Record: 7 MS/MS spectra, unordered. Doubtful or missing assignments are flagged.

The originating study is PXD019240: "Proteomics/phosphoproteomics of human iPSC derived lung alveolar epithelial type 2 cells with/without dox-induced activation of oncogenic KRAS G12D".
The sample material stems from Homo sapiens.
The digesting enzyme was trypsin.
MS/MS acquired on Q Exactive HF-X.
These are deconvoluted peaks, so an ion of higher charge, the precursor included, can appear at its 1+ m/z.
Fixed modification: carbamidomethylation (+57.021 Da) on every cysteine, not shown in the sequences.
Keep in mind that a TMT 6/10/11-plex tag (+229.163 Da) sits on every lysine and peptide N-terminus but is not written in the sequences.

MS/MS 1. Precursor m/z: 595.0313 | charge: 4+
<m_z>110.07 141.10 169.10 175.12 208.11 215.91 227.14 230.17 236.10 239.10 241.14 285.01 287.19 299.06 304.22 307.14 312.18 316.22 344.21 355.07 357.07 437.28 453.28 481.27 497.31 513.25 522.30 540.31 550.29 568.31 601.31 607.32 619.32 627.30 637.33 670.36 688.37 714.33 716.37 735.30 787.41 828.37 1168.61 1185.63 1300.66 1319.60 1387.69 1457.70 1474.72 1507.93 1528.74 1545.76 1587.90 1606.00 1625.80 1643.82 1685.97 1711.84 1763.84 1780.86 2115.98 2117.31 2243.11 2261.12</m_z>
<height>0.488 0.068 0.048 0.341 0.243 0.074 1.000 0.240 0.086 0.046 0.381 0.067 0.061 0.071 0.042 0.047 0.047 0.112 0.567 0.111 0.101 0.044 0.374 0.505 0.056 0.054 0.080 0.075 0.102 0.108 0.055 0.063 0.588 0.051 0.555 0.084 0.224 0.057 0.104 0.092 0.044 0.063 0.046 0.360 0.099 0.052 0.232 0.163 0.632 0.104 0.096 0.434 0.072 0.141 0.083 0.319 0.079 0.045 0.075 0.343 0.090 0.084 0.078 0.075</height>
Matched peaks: 175.12: y1 +R | 312.18: y2 +H | 513.25: y4 +SN | 627.30: y5 +N | 714.33: y6 +S | 828.37: y7 +N | 1185.63: y8 +K | 1300.66: y9 +D | 1387.69: y10 +S | 1474.72: y11 +S | 1545.76: y12 +A | 287.19: b1 +G | 344.21: b2 +G | 481.27: b3 +H | 241.14: b3 2+ | 568.31: b4 +S | 735.30: b5 +S[Phospho] | 1168.61: y8-NH3 | 1457.70: y11-NH3 | 1528.74: y12-NH3 | 1625.80: y13-NH3 | 1711.84: y14-H3PO4 | 550.29: b4-H2O | 637.33: b5-H3PO4 | 316.22: a2 | 453.28: a3 | 540.31: a4 | 141.10: internal PA-CO | 169.10: internal PA | 110.07: immonium H | 230.17: tag ion
Possible identities:
#1 GGHSS[Phospho]PASSDKNSNSNHR: 98%
Theoretical neutral mass: 2376.0974 Da
Precursor error: -0.5 ppm
Bonds covered: 16 of 17
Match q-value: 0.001

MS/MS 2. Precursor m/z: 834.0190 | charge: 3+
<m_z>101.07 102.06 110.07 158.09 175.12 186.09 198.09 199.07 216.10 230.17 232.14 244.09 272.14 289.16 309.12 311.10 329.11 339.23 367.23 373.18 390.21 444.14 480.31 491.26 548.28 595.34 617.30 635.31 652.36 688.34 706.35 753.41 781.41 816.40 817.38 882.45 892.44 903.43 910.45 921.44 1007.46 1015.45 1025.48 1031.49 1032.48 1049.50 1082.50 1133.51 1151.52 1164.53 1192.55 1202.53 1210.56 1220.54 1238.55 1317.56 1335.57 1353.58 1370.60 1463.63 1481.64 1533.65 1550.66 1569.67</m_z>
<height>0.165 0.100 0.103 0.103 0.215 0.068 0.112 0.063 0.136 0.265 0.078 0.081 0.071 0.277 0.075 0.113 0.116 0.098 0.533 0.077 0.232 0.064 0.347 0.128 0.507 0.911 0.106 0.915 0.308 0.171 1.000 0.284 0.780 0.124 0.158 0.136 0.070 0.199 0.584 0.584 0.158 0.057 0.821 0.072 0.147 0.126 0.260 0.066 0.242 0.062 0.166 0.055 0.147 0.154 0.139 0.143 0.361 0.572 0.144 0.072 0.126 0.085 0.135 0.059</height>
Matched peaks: 175.12: y1 +R | 232.14: y2 +G | 289.16: y3 +G | 390.21: y4 +T | 491.26: y5 +T | 548.28: y6 +G | 635.31: y7 +S | 706.35: y8 +A | 921.44: y10 +SQ | 1049.50: y11 +Q | 1164.53: y12 +D | 367.23: b1 +H | 480.31: b2 +L | 595.34: b3 +D | 652.36: b4 +G | 781.41: b5 +E | 910.45: b6 +E | 1025.48: b7 +D | 1082.50: b8 +G | 158.09: y1-NH3 | 272.14: y3-NH3 | 373.18: y4-NH3 | 617.30: y7-H2O | 688.34: y8-H2O | 816.40: y9-H2O | 817.38: y9-NH3 | 903.43: y10-H2O | 1031.49: y11-H2O | 1032.48: y11-NH3 | 892.44: b6-H2O | 1007.46: b7-H2O | 1151.52: b9-H2O | 1238.55: b10-H3PO4 | 1353.58: b11-H3PO4 | 1481.64: b12-H3PO4 | 339.23: a1 | 753.41: a5 | 882.45: a6 | 198.09: internal QS-H2O | 216.10: internal QS | 244.09: internal DQ | 101.07: immonium Q | 102.06: immonium E | 110.07: immonium H | 230.17: tag ion
Possible identities:
#1 HLDGEEDGSS[Phospho]DQSQASGTTGGR: 55%
#2 HLDGEEDGS[Phospho]SDQSQASGTTGGR: 45%

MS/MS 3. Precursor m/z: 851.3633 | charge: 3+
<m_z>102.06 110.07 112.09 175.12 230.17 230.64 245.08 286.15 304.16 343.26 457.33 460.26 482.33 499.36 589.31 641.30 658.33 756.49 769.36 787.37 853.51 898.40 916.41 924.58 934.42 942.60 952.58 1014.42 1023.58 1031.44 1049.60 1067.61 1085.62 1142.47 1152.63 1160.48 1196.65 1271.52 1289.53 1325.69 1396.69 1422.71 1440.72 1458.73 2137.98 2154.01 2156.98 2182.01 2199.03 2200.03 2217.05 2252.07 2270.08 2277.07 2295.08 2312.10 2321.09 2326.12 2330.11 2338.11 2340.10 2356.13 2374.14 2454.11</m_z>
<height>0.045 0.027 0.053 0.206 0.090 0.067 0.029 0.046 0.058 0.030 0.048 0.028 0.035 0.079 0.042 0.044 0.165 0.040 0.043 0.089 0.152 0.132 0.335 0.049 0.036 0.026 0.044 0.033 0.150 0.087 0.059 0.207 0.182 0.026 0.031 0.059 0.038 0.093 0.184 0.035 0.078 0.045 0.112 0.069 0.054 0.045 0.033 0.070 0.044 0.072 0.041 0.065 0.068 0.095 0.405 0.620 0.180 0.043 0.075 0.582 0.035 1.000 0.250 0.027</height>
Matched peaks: 175.12: y1 +R | 304.16: y2 +E | 460.26: y3 +R | 230.64: y3 2+ | 589.31: y4 +E | 343.26: b1 +L | 499.36: b2 +R | 286.15: y2-H2O | 658.33: y5-H3PO4 | 787.37: y6-H3PO4 | 916.41: y7-H3PO4 | 1031.44: y8-H3PO4 | 1160.48: y9-H3PO4 | 1289.53: y10-H3PO4 | 482.33: b2-NH3 | 853.51: b6-H3PO4 | 952.58: b7-H3PO4 | 1067.61: b8-H3PO4 | 1196.65: b9-H3PO4 | 1325.69: b10-H3PO4 | 1440.72: b11-H3PO4 | 102.06: immonium E | 112.09: immonium R-NH3 | 230.17: tag ion
Possible identities:
#1 LRPS[Phospho]TSVDEEDEES[Phospho]ERER: 40%
#2 LRPSTS[Phospho]VDEEDEES[Phospho]ERER: 35%
#3 LRPST[Phospho]SVDEEDEES[Phospho]ERER: 20%

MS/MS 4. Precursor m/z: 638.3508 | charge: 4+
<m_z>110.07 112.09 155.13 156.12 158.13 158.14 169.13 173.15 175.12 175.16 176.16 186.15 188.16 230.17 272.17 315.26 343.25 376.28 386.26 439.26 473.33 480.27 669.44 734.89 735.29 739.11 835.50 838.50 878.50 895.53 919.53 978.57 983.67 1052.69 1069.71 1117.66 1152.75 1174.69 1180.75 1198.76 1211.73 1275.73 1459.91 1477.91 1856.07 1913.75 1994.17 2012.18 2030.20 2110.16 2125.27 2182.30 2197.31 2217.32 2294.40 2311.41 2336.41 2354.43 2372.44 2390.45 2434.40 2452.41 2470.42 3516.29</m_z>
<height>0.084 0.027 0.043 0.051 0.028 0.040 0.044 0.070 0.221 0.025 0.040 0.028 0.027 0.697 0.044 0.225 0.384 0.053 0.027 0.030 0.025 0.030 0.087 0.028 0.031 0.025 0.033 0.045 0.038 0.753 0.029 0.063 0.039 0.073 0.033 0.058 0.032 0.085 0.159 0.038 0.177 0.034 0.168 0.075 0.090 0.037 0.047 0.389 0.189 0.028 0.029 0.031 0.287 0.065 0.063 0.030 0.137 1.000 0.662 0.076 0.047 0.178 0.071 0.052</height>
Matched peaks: 175.12: y1 +R | 669.44: y3 +KH | 895.53: y5 +PE | 343.25: b1 +I | 983.67: b5 | 878.50: y5-NH3 | 439.26: y5-H2O 2+ | 978.57: y6-H3PO4 | 1174.69: y8-H3PO4 | 2110.16: y14-H3PO4 | 1052.69: b6-H3PO4 | 1180.75: b7-H3PO4 | 315.26: a1 | 110.07: immonium H | 112.09: immonium R-NH3 | 230.17: tag ion
Possible identities:
#1 IPVSKS[Phospho]QPVT[Phospho]PEKHR: 95%
Theoretical neutral mass: 2549.3741 Da
Precursor error: +0.0 ppm
Bonds covered: 5 of 14
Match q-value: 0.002

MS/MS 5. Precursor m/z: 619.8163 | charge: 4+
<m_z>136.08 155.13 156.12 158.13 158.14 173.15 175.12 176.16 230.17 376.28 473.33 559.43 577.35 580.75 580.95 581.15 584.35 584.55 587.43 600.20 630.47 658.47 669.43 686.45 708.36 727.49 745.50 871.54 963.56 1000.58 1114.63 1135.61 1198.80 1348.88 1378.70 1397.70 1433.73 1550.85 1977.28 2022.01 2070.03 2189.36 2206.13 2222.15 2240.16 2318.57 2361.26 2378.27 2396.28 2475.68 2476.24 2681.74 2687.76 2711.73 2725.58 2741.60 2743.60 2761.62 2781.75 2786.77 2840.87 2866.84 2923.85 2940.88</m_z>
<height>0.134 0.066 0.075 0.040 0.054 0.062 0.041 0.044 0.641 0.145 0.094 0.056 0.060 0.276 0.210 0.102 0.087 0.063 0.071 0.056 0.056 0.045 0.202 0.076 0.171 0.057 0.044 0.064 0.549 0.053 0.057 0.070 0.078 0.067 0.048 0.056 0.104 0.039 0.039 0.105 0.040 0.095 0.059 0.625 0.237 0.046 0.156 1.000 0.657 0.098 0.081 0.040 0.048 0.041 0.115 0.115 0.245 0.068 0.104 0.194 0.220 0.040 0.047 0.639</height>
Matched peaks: 376.28: y1 +K | 686.45: y4 +PGR | 963.56: y6 +YN | 1135.61: y8 +GD | 1378.70: y10 +NE | 587.43: b1 +K | 658.47: b2 +A | 745.50: b3 +S | 669.43: y4-NH3 | 727.49: b3-H2O | 871.54: b5-H3PO4 | 1000.58: b6-H3PO4 | 1114.63: b7-H3PO4 | 708.36: b10-H3PO4 2+ | 559.43: a1 | 630.47: a2 | 2476.24: precursor | 136.08: immonium Y | 230.17: tag ion
Possible identities:
#1 KASGS[Phospho]ENEGDYNPGRK: 85%
#2 KAS[Phospho]GSENEGDYNPGRK: 10%
Theoretical neutral mass: 2475.2364 Da
Precursor error: -0.1 ppm
Bonds covered: 8 of 15
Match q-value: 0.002

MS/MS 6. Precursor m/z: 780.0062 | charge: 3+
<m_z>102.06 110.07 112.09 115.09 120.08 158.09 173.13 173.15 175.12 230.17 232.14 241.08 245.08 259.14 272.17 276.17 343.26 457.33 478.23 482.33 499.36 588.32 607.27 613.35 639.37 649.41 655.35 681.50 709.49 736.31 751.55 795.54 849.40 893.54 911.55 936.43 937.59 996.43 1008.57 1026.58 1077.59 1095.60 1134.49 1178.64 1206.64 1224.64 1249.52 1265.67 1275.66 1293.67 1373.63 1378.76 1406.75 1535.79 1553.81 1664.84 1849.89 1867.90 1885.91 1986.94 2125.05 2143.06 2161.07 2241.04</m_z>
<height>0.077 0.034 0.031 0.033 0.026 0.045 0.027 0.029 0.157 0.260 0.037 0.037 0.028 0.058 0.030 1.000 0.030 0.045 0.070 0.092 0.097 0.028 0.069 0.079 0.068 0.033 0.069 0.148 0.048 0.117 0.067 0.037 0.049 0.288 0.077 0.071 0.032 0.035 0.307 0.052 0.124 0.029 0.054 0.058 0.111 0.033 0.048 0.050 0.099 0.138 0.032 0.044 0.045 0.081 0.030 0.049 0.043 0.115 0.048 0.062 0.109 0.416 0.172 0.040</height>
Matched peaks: 175.12: y1 +R | 276.17: y2 +T | 478.23: y4 +SD | 607.27: y5 +E | 736.31: y6 +E | 849.40: y7 +I | 343.26: b1 +L | 499.36: b2 +R | 709.49: b4 +PI | 158.09: y1-NH3 | 259.14: y2-NH3 | 1134.49: y10-H3PO4 | 1249.52: y11-H3PO4 | 482.33: b2-NH3 | 893.54: b6-H3PO4 | 1008.57: b7-H3PO4 | 1095.60: b8-H3PO4 | 1224.64: b9-H3PO4 | 681.50: a4 | 102.06: immonium E | 112.09: immonium R-NH3 | 230.17: tag ion
Possible identities:
#1 LRPIS[Phospho]DDSES[Phospho]IEESDTR: 75%
#2 LRPIS[Phospho]DDS[Phospho]ESIEESDTR: 15%
#3 LRPISDDS[Phospho]ES[Phospho]IEESDTR: 10%

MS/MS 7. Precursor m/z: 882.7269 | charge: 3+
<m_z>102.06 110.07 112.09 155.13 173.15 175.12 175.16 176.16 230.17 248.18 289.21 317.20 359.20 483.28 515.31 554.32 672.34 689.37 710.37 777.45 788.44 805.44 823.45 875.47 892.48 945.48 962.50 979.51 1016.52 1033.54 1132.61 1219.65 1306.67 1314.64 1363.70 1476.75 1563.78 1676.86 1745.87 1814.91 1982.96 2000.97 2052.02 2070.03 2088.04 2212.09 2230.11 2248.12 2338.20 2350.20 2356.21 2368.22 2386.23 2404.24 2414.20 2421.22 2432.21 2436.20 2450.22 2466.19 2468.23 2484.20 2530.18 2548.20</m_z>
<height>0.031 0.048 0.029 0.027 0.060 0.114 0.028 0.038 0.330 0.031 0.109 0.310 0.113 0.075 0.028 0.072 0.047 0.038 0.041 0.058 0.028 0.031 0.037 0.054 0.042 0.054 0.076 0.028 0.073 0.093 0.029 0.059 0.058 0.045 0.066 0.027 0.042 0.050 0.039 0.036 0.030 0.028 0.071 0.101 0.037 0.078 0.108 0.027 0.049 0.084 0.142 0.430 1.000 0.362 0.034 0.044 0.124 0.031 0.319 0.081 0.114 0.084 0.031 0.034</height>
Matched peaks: 175.12: y1 +R | 359.20: y3 +PS | 515.31: y4 +R | 689.37: y6 +SS | 788.44: y7 +V | 875.47: y8 +S | 962.50: y9 +S | 1033.54: y10 +A | 1132.61: y11 +V | 1219.65: y12 +S | 1306.67: y13 +S | 317.20: b1 +S | 672.34: y6-NH3 | 945.48: y9-NH3 | 1016.52: y10-NH3 | 1476.75: y15-CH4SO | 1563.78: y16-CH4SO | 1676.86: y17-CH4SO | 483.28: b3-H3PO4 | 554.32: b4-H3PO4 | 289.21: a1 | 112.09: immonium R-NH3 | 230.17: tag ion
Possible identities:
#1 SPS[Phospho]AS[Phospho]SLSSM[Oxidation]SSVASSVSSRPSR: 25%
#2 SPS[Phospho]ASS[Phospho]LSSM[Oxidation]SSVASSVSSRPSR: 20%
#3 SPS[Phospho]ASSLS[Phospho]SM[Oxidation]SSVASSVSSRPSR: 15%
#4 SPS[Phospho]ASSLSS[Phospho]M[Oxidation]SSVASSVSSRPSR: 15%
#5 something else: 25%